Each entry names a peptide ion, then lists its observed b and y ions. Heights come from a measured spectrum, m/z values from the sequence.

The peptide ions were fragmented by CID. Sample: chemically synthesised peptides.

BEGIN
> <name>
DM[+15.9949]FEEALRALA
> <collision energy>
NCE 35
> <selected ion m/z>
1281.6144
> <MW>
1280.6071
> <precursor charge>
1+
	mz[430.277] = 1 y(4)
	mz[539.181] = 1 b(4)
	mz[543.361] = 1 y(5)
	mz[614.398] = 14 y(6)
	mz[668.223] = 1 b(5)
	mz[739.260] = 3 b(6)
	mz[743.441] = 17 y(7)
	mz[852.344] = 5 b(7)
	mz[872.484] = 2 y(8)
	mz[1008.445] = 7 b(8)
	mz[1019.552] = 9 y(9)
	mz[1079.483] = 7 b(9)
	mz[1166.587] = 100 y(10)
	mz[1192.567] = 29 b(10)
END

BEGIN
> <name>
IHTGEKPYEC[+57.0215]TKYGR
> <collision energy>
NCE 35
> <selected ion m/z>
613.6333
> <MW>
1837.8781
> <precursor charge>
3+
	mz[175.119] = 1 y(1)
	mz[198.106] = 1 y(3)^2+
	mz[205.113] = 1 b(4)^2+
	mz[232.140] = 1 y(2)
	mz[251.150] = 19 b(2)
	mz[262.153] = 1 y(4)^2+
	mz[269.635] = 1 b(5)^2+
	mz[312.677] = 1 y(5)^2+
	mz[352.198] = 2 b(3)
	mz[392.692] = 3 y(6)^2+
	mz[395.204] = 3 y(3)
	mz[409.219] = 1 b(4)
	mz[457.213] = 1 y(7)^2+
	mz[463.740] = 1 b(8)^2+
	mz[523.299] = 2 y(4)
	mz[528.261] = 2 b(9)^2+
	mz[538.262] = 2 b(5)
	mz[538.745] = 2 y(8)^2+
	mz[587.271] = 8 y(9)^2+
	mz[624.346] = 2 y(5)
	mz[651.319] = 8 y(10)^2+
	mz[666.357] = 1 b(6)
	mz[715.840] = 1 y(11)^2+
	mz[722.848] = 1 b(12)^2+
	mz[744.351] = 29 y(12)^2+
	mz[763.410] = 1 b(7)
	mz[784.377] = 4 y(6)
	mz[794.875] = 100 y(13)^2+
	mz[804.380] = 1 b(13)^2+
	mz[832.891] = 1 b(14)^2+
	mz[863.404] = 1 y(14)^2+
	mz[913.420] = 2 y(7)
	mz[926.473] = 1 b(8)
	mz[1055.516] = 1 b(9)
	mz[1076.483] = 1 y(8)
	mz[1173.536] = 5 y(9)
	mz[1215.546] = 1 b(10)
	mz[1301.631] = 1 y(10)
	mz[1316.594] = 1 b(11)
END

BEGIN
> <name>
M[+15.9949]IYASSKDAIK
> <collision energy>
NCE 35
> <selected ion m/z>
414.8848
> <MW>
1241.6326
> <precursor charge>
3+
	mz[147.113] = 5 y(1)
	mz[166.121] = 1 y(3)^2+
	mz[223.634] = 1 y(4)^2+
	mz[260.197] = 2 y(2)
	mz[261.127] = 9 b(2)
	mz[331.198] = 11 y(6)^2+
	mz[331.234] = 11 y(3)
	mz[374.714] = 14 y(7)^2+
	mz[424.190] = 1 b(3)
	mz[446.261] = 5 y(4)
	mz[456.710] = 4 b(8)^2+
	mz[491.764] = 100 y(9)^2+
	mz[492.229] = 50 b(9)^2+
	mz[495.227] = 2 b(4)
	mz[548.306] = 19 y(10)^2+
	mz[548.771] = 19 b(10)^2+
	mz[574.356] = 1 y(5)
	mz[582.259] = 2 b(5)
	mz[661.388] = 2 y(6)
	mz[669.291] = 1 b(6)
	mz[748.420] = 2 y(7)
	mz[797.386] = 1 b(7)
	mz[819.457] = 1 y(8)
	mz[912.413] = 1 b(8)
	mz[982.520] = 1 y(9)
	mz[983.450] = 1 b(9)
END

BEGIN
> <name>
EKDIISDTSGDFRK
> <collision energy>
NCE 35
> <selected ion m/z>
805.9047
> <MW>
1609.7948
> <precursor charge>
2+
	mz[258.145] = 4 b(2)
	mz[303.214] = 2 y(2)
	mz[373.172] = 8 b(3)
	mz[401.203] = 1 b(7)^2+
	mz[405.709] = 1 y(7)^2+
	mz[450.282] = 62 y(3)
	mz[463.222] = 1 y(8)^2+
	mz[486.256] = 7 b(4)
	mz[495.243] = 1 b(9)^2+
	mz[506.738] = 1 y(9)^2+
	mz[523.754] = 1 b(10)^2+
	mz[563.280] = 7 y(10)^2+
	mz[565.309] = 5 y(4)
	mz[581.267] = 20 b(11)^2+
	mz[599.340] = 13 b(5)
	mz[619.822] = 15 y(11)^2+
	mz[622.331] = 9 y(5)
	mz[654.801] = 2 b(12)^2+
	mz[677.336] = 34 y(12)^2+
	mz[686.372] = 6 b(6)
	mz[709.363] = 17 y(6)
	mz[732.852] = 31 b(13)^2+
	mz[741.383] = 61 y(13)^2+
	mz[810.410] = 18 y(7)
	mz[902.447] = 4 b(8)
	mz[925.437] = 19 y(8)
	mz[989.479] = 2 b(9)
	mz[1012.469] = 100 y(9)
	mz[1046.500] = 2 b(10)
	mz[1125.553] = 54 y(10)
	mz[1161.527] = 47 b(11)
	mz[1238.638] = 19 y(11)
	mz[1308.595] = 3 b(12)
	mz[1353.664] = 15 y(12)
	mz[1464.697] = 3 b(13)
	mz[1481.759] = 1 y(13)
END

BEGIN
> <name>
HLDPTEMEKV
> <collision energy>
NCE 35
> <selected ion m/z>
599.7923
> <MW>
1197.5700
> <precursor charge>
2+
	mz[246.181] = 15 y(2)
	mz[251.150] = 49 b(2)
	mz[318.157] = 1 y(5)^2+
	mz[347.164] = 1 b(6)^2+
	mz[366.177] = 53 b(3)
	mz[368.681] = 1 y(6)^2+
	mz[375.224] = 4 y(3)
	mz[417.207] = 1 y(7)^2+
	mz[463.230] = 1 b(4)
	mz[474.721] = 1 y(8)^2+
	mz[477.205] = 1 b(8)^2+
	mz[506.264] = 18 y(4)
	mz[531.263] = 1 y(9)^2+
	mz[541.253] = 5 b(9)^2+
	mz[564.278] = 6 b(5)
	mz[635.307] = 3 y(5)
	mz[693.320] = 32 b(6)
	mz[736.355] = 2 y(6)
	mz[824.361] = 29 b(7)
	mz[833.407] = 100 y(7)
	mz[948.434] = 86 y(8)
	mz[953.403] = 100 b(8)
	mz[1061.518] = 18 y(9)
	mz[1081.498] = 5 b(9)
END

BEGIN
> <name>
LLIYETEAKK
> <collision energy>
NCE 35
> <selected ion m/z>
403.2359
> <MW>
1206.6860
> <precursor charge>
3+
	mz[138.108] = 1 y(2)^2+
	mz[147.113] = 1 y(1)
	mz[173.626] = 1 y(3)^2+
	mz[227.175] = 13 b(2)
	mz[238.147] = 1 y(4)^2+
	mz[275.208] = 1 y(2)
	mz[288.671] = 2 y(5)^2+
	mz[340.259] = 1 b(3)
	mz[346.245] = 1 y(3)
	mz[353.193] = 1 y(6)^2+
	mz[434.724] = 8 y(7)^2+
	mz[475.287] = 1 y(4)
	mz[491.266] = 100 y(8)^2+
	mz[503.323] = 1 b(4)
	mz[531.297] = 1 b(9)^2+
	mz[547.808] = 16 y(9)^2+
	mz[576.335] = 1 y(5)
	mz[632.365] = 1 b(5)
	mz[705.378] = 2 y(6)
	mz[733.413] = 1 b(6)
	mz[862.456] = 1 b(7)
	mz[868.441] = 1 y(7)
	mz[933.493] = 1 b(8)
END

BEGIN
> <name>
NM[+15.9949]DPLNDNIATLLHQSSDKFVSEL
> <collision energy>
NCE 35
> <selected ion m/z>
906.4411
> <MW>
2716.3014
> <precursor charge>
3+
	mz[261.145] = 1 y(2)
	mz[262.086] = 2 b(2)
	mz[348.177] = 1 y(3)
	mz[361.708] = 1 y(6)^2+
	mz[377.113] = 7 b(3)
	mz[419.221] = 1 y(7)^2+
	mz[447.245] = 1 y(4)
	mz[474.165] = 1 b(4)
	mz[506.253] = 1 y(9)^2+
	mz[570.283] = 1 y(10)^2+
	mz[587.249] = 1 b(5)
	mz[594.313] = 1 y(5)
	mz[638.812] = 4 y(11)^2+
	mz[695.354] = 1 y(12)^2+
	mz[701.292] = 2 b(6)
	mz[722.408] = 3 y(6)
	mz[751.896] = 2 y(13)^2+
	mz[789.883] = 1 b(14)^2+
	mz[802.420] = 3 y(14)^2+
	mz[816.319] = 5 b(7)
	mz[837.938] = 5 y(15)^2+
	mz[853.912] = 4 b(15)^2+
	mz[897.428] = 2 b(16)^2+
	mz[924.467] = 2 y(8)
	mz[930.362] = 1 b(8)
	mz[940.944] = 1 b(17)^2+
	mz[951.502] = 7 y(17)^2+
	mz[998.457] = 7 b(18)^2+
	mz[1009.015] = 11 y(18)^2+
	mz[1011.499] = 3 y(9)
	mz[1043.446] = 2 b(9)
	mz[1062.505] = 2 b(19)^2+
	mz[1066.037] = 19 y(19)^2+
	mz[1114.483] = 2 b(10)
	mz[1122.579] = 7 y(20)^2+
	mz[1136.039] = 3 b(20)^2+
	mz[1139.558] = 2 y(10)
	mz[1171.105] = 100 y(21)^2+
	mz[1185.573] = 12 b(21)^2+
	mz[1215.531] = 1 b(11)
	mz[1228.619] = 72 y(22)^2+
	mz[1229.089] = 72 b(22)^2+
	mz[1276.617] = 3 y(11)
	mz[1293.611] = 1 b(23)^2+
	mz[1302.136] = 1 y(23)^2+
	mz[1328.615] = 1 b(12)
	mz[1389.701] = 1 y(12)
	mz[1441.699] = 1 b(13)
	mz[1502.785] = 1 y(13)
	mz[1578.758] = 1 b(14)
	mz[1603.833] = 1 y(14)
	mz[1674.870] = 1 y(15)
	mz[1706.817] = 1 b(15)
	mz[1901.997] = 1 y(17)
END

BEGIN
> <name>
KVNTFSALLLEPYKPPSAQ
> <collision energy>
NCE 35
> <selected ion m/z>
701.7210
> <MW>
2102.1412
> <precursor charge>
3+
	mz[218.114] = 1 y(2)
	mz[222.134] = 1 b(4)^2+
	mz[228.171] = 1 b(2)
	mz[305.146] = 1 y(3)
	mz[314.177] = 1 y(6)^2+
	mz[339.184] = 1 b(6)^2+
	mz[342.214] = 1 b(3)
	mz[402.198] = 1 y(4)
	mz[431.245] = 1 b(8)^2+
	mz[443.261] = 4 b(4)
	mz[444.235] = 61 y(8)^2+
	mz[487.787] = 3 b(9)^2+
	mz[499.251] = 13 y(5)
	mz[508.756] = 5 y(9)^2+
	mz[544.329] = 10 b(10)^2+
	mz[565.298] = 2 y(10)^2+
	mz[590.330] = 6 b(5)
	mz[608.850] = 29 b(11)^2+
	mz[627.346] = 13 y(6)
	mz[657.377] = 7 b(12)^2+
	mz[677.362] = 4 b(6)
	mz[678.382] = 2 y(12)^2+
	mz[738.909] = 2 b(13)^2+
	mz[748.399] = 2 b(7)
	mz[757.417] = 3 y(14)^2+
	mz[790.409] = 6 y(7)
	mz[802.956] = 13 b(14)^2+
	mz[851.482] = 2 b(15)^2+
	mz[861.483] = 4 b(8)
	mz[881.475] = 3 y(16)^2+
	mz[887.462] = 100 y(8)
	mz[938.496] = 2 y(17)^2+
	mz[943.525] = 8 b(17)^2+
	mz[974.567] = 10 b(9)
	mz[979.043] = 63 b(18)^2+
	mz[1016.505] = 12 y(9)
	mz[1087.651] = 8 b(10)
	mz[1129.589] = 2 y(10)
	mz[1216.694] = 24 b(11)
	mz[1476.810] = 1 b(13)
	mz[1513.826] = 1 y(14)
END

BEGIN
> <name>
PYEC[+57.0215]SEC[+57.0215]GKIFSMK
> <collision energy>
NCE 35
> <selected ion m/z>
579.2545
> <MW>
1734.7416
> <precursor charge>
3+
	mz[183.096] = 1 y(3)^2+
	mz[261.123] = 12 b(2)
	mz[278.153] = 2 y(2)
	mz[313.173] = 1 y(5)^2+
	mz[365.185] = 5 y(3)
	mz[377.220] = 2 y(6)^2+
	mz[390.166] = 6 b(3)
	mz[405.731] = 1 y(7)^2+
	mz[485.746] = 20 y(8)^2+
	mz[512.254] = 8 y(4)
	mz[550.197] = 11 b(4)
	mz[550.267] = 11 y(9)^2+
	mz[556.213] = 7 b(9)^2+
	mz[612.755] = 2 b(10)^2+
	mz[625.338] = 9 y(5)
	mz[637.229] = 3 b(5)
	mz[673.799] = 33 y(11)^2+
	mz[686.289] = 2 b(11)^2+
	mz[729.805] = 36 b(12)^2+
	mz[738.320] = 100 y(12)^2+
	mz[753.433] = 5 y(6)
	mz[766.271] = 5 b(6)
	mz[795.325] = 3 b(13)^2+
	mz[810.454] = 9 y(7)
	mz[819.852] = 82 y(13)^2+
	mz[926.302] = 4 b(7)
	mz[970.485] = 5 y(8)
	mz[983.323] = 3 b(8)
	mz[1099.527] = 1 y(9)
	mz[1111.418] = 3 b(9)
	mz[1186.559] = 2 y(10)
	mz[1224.502] = 1 b(10)
	mz[1346.590] = 1 y(11)
	mz[1371.571] = 1 b(11)
	mz[1458.603] = 1 b(12)
	mz[1475.633] = 1 y(12)
END

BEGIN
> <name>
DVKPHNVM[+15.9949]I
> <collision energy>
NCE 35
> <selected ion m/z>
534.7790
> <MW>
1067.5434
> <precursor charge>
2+
	mz[215.103] = 18 b(2)
	mz[279.137] = 36 y(2)
	mz[289.158] = 1 b(5)^2+
	mz[315.157] = 1 y(5)^2+
	mz[343.198] = 4 b(3)
	mz[346.180] = 2 b(6)^2+
	mz[363.684] = 1 y(6)^2+
	mz[378.206] = 10 y(3)
	mz[395.714] = 16 b(7)^2+
	mz[427.731] = 51 y(7)^2+
	mz[440.250] = 3 b(4)
	mz[469.232] = 100 b(8)^2+
	mz[477.266] = 85 y(8)^2+
	mz[492.249] = 12 y(4)
	mz[577.309] = 20 b(5)
	mz[629.308] = 9 y(5)
	mz[691.352] = 10 b(6)
	mz[726.360] = 100 y(6)
	mz[790.421] = 52 b(7)
	mz[854.455] = 22 y(7)
	mz[937.456] = 1 b(8)
	mz[953.524] = 1 y(8)
END

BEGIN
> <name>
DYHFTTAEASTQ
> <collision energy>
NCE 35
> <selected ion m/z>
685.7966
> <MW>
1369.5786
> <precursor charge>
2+
	mz[248.124] = 23 y(2)
	mz[279.098] = 1 b(2)
	mz[335.156] = 21 y(3)
	mz[383.164] = 1 b(6)^2+
	mz[406.193] = 24 y(4)
	mz[416.156] = 4 b(3)
	mz[483.204] = 1 b(8)^2+
	mz[518.722] = 8 b(9)^2+
	mz[535.236] = 20 y(5)
	mz[562.238] = 5 b(10)^2+
	mz[563.225] = 4 b(4)
	mz[606.273] = 10 y(6)
	mz[612.762] = 13 b(11)^2+
	mz[628.283] = 6 y(11)^2+
	mz[664.273] = 13 b(5)
	mz[707.321] = 8 y(7)
	mz[765.320] = 11 b(6)
	mz[808.368] = 3 y(8)
	mz[836.357] = 23 b(7)
	mz[955.437] = 4 y(9)
	mz[965.400] = 79 b(8)
	mz[1036.437] = 100 b(9)
	mz[1092.496] = 2 y(10)
	mz[1123.469] = 58 b(10)
	mz[1224.517] = 37 b(11)
END